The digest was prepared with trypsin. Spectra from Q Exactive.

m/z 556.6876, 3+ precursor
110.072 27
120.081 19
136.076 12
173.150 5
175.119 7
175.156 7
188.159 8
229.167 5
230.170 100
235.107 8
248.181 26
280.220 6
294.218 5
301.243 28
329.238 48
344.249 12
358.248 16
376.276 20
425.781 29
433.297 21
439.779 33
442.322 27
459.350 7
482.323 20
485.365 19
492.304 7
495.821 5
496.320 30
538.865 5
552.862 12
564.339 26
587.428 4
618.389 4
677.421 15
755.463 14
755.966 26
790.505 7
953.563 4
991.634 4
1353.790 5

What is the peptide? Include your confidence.
- (tmt)-K(tmt)QYLIMGK(tmt) | 0.99

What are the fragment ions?
136.076 Y immonium
230.170 cleaved tag
294.218 b1^2
358.248 b2^2
376.276 y1
433.297 y2
439.779 b3^2
496.320 b4^2
552.862 b5^2
564.339 y3
587.428 b1
618.389 b6^2
677.421 y4
790.505 y5
953.563 y6
991.634 b4

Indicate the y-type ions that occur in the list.
y1, y2, y3, y4, y5 and y6.